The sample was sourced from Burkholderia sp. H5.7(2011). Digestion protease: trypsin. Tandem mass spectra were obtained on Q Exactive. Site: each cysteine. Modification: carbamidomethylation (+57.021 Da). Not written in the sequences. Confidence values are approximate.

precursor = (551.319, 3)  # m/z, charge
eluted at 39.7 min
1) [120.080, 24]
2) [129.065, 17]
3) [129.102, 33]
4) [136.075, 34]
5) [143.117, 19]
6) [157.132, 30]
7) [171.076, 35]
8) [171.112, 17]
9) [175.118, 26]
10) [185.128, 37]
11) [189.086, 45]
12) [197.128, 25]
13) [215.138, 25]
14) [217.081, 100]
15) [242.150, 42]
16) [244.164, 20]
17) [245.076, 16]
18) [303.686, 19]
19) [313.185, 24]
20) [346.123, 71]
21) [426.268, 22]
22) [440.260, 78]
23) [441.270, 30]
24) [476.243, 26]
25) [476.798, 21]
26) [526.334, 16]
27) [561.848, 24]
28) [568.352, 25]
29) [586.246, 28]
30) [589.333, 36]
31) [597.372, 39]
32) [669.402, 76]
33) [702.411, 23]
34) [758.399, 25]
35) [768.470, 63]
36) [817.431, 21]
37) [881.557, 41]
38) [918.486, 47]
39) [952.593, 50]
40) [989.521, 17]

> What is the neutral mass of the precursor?
1650.935 Da [(m/z − 1.00728) × 3].

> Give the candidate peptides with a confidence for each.
TDEIAAVALVTKPPAR
Confidence: high
Also possible: none close

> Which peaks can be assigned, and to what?
143.117,internal AV-CO
157.132,internal IA-CO
171.112,internal AV
175.118,y(1)
185.128,internal IA
189.086,a(2)
217.081,b(2)
242.150,internal AAV
245.076,internal DE
313.185,internal AAVA
346.123,b(3)
426.268,internal VTKP
440.260,y(4)
476.798,y(9)(2+)
526.334,y(10)(2+)
561.848,y(11)(2+)
568.352,y(5)
597.372,y(12)(2+)
669.402,y(6)
768.470,y(7)
881.557,y(8)
952.593,y(9)

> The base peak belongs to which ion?
m/z 217.081 is labelled b(2), which refers to the first 2 residues (TD), charge 1+.

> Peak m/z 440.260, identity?
For m/z 440.260, the assignment is y(4): the last 4 residues (PPAR), charge 1+.

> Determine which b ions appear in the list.
b2 and b3.